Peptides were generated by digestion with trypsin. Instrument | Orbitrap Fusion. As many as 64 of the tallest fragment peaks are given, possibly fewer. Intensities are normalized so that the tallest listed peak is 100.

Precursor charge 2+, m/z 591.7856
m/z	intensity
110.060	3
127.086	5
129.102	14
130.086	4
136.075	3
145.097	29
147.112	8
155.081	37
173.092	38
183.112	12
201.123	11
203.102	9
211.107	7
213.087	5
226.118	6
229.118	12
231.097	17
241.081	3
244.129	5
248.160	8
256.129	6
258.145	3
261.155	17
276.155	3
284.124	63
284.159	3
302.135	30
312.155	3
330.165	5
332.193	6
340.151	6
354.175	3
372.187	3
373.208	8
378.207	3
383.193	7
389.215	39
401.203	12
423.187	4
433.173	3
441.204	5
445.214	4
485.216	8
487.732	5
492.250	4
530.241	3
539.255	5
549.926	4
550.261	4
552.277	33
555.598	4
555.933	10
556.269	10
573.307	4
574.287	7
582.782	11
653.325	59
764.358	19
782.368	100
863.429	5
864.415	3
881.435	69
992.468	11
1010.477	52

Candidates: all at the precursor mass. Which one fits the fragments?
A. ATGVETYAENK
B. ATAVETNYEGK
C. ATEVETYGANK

ATEVETYGANK, candidate C.

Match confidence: 99%
Annotation:
782.368 → y7
881.435 → y8
284.124 → b3-18
653.325 → y6
1010.477 → y9
389.215 → y4
173.092 → b2
155.081 → b2-18
552.277 → y5
302.135 → b3
145.097 → a2
764.358 → y7-18
261.155 → y2
231.097 → int. TE
129.102 → y1-18
229.118 → int. EV
401.203 → b4
201.123 → int. EV-28
582.782 → parent-18^2
992.468 → y9-18
556.269 → y10^2
203.102 → int. TE-28
147.112 → y1
373.208 → a4
211.107 → int. EV-18
383.193 → b4-18
332.193 → y3
213.087 → int. TE-18
330.165 → int. TEV
863.429 → y8-18
244.129 → y2-17
130.086 → y1-17
864.415 → y8-17
312.155 → int. TEV-18
530.241 → b5
372.187 → y4-17
136.075 → Y immonium